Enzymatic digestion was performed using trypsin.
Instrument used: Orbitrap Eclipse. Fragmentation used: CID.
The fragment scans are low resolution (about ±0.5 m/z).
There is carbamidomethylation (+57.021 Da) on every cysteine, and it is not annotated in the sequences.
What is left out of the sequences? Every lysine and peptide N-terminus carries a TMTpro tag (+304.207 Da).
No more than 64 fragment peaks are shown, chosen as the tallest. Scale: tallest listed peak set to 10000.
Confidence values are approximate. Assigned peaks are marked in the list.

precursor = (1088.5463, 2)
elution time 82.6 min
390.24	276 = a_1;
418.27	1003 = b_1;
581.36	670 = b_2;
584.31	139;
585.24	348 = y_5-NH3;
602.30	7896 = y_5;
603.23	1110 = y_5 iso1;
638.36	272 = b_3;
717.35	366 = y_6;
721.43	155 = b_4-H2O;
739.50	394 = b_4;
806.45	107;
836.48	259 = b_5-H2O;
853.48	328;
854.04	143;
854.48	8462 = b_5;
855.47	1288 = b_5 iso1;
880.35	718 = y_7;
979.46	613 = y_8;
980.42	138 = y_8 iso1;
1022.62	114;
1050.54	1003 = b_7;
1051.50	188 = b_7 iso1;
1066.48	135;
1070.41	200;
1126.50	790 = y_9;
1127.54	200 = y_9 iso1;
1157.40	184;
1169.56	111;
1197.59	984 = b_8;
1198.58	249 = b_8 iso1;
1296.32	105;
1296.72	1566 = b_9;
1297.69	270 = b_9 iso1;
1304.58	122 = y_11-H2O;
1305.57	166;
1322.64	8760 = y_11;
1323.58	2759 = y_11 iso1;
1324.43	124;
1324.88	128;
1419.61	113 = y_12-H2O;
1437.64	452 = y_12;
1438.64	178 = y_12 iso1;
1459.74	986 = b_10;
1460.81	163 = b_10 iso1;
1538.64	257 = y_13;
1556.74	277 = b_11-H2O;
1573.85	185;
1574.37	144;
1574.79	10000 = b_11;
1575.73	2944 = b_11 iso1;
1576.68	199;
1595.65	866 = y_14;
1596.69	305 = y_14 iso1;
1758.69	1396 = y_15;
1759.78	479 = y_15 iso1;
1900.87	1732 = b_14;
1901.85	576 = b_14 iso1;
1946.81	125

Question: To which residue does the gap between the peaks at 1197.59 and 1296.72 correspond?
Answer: They sit 99.13 apart, and that matches valine (V) (residue mass 99.07).

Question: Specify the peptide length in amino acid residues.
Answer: Its length is 16 residues.

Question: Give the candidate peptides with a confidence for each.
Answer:
  LYGTDPVFVYDPNDTR (99%)

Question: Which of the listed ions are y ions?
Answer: y5, y6, y7, y8, y9, y11, y12, y13, y14 and y15.